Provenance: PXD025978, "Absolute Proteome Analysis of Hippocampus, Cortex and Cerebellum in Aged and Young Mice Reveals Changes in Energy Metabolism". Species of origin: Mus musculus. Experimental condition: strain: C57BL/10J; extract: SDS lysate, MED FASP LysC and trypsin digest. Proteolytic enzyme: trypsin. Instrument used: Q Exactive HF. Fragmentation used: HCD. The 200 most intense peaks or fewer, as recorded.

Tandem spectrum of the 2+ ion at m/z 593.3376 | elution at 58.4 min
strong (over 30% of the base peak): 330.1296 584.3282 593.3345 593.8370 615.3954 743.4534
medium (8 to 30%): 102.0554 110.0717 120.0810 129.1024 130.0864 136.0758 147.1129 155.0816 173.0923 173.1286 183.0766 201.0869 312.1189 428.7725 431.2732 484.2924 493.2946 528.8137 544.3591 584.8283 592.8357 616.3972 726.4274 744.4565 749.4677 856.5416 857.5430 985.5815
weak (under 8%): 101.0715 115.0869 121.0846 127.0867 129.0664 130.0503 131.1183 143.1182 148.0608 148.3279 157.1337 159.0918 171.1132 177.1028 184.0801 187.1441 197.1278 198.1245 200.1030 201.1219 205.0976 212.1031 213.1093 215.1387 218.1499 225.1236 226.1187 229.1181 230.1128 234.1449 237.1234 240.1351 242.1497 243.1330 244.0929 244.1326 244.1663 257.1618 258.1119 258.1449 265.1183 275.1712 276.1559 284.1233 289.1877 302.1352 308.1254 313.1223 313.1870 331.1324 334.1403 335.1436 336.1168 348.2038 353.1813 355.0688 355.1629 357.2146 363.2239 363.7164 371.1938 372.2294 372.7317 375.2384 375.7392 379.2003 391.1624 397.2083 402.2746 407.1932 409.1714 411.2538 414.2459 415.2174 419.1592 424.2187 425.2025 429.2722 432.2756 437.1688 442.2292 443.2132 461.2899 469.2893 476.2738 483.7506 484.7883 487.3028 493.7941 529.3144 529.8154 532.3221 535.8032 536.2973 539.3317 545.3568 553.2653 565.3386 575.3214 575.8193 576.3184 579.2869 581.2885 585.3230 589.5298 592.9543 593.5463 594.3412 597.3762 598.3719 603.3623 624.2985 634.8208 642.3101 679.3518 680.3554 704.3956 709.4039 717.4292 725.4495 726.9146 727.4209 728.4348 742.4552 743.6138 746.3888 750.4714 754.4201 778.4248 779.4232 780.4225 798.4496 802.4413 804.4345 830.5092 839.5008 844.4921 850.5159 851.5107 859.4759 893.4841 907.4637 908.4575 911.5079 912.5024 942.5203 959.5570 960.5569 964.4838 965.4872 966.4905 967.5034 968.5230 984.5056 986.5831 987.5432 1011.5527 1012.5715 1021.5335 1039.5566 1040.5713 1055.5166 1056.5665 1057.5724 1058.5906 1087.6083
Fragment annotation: 101.0715 (imm Q) | 102.0554 (a1) | 129.1024 (y1-18) | 130.0864 (y1-17) | 147.1129 (y1) | 173.0923 (a2) | 183.0766 (b2-18) | 184.0801 (b2-18 isotope) | 200.1030 (QA internal) | 201.0869 (b2) | 215.1387 (EI-28 internal) | 225.1236 (EI-18 internal) | 242.1497 (IQ internal) | 243.1330 (EI internal) | 257.1618 (y2-18) | 258.1449 (y2-17) | 275.1712 (y2) | 302.1352 (a3) | 312.1189 (b3-18) | 313.1223 (b3-18 isotope) | 313.1870 (IQA internal) | 330.1296 (b3) | 331.1324 (b3 isotope) | 353.1813 (EIQ-18 internal) | 363.7164 (y6-17^2) | 371.1938 (EIQ internal) | 372.2294 (y6^2) | 372.7317 (y6^2 isotope) | 414.2459 (y3-17) | 415.2174 (a4) | 425.2025 (b4-18) | 428.7725 (y7^2) | 429.2722 (y7^2 isotope) | 431.2732 (y3) | 432.2756 (y3 isotope) | 442.2292 (AEIQ internal) | 443.2132 (b4) | 469.2893 (QALR internal) | 484.2924 (y8-18^2) | 493.2946 (y8^2) | 493.7941 (y8^2 isotope) | 528.8137 (y9^2) | 529.3144 (y9^2 isotope) | 529.8154 (y9^2 2nd isotope) | 544.3591 (y4) | 553.2653 (b5-18) | 584.3282 (p-18^2) | 584.8283 (p-18^2 isotope) | 593.3345 (p^2) | 593.8370 (p^2 isotope) | 594.3412 (p^2 2nd isotope) | 598.3719 (y5-17) | 615.3954 (y5) | 616.3972 (y5 isotope) | 624.2985 (b6-18) | 642.3101 (b6) | 726.4274 (y6-17) | 743.4534 (y6) | 744.4565 (y6 isotope) | 856.5416 (y7) | 857.5430 (y7 isotope) | 893.4841 (b8-18) | 985.5815 (y8) | 986.5831 (y8 isotope) | 1021.5335 (b9-18) | 1039.5566 (b9)
Rank 1: EAEIQALRQK (confidence 99%)
Elemental formula: C50H88N16O17
Calculated mass: 1184.6513 Da
Backbone bonds with an ion: 9 of 9
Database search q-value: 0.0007
Source protein: Neurofilament medium polypeptide (Nefm, P08553)
Protein positions: 128-137
Protein's organism: Mus musculus
Measured neutral mass: 1184.661 Da
Order not fixed by the main ion series: none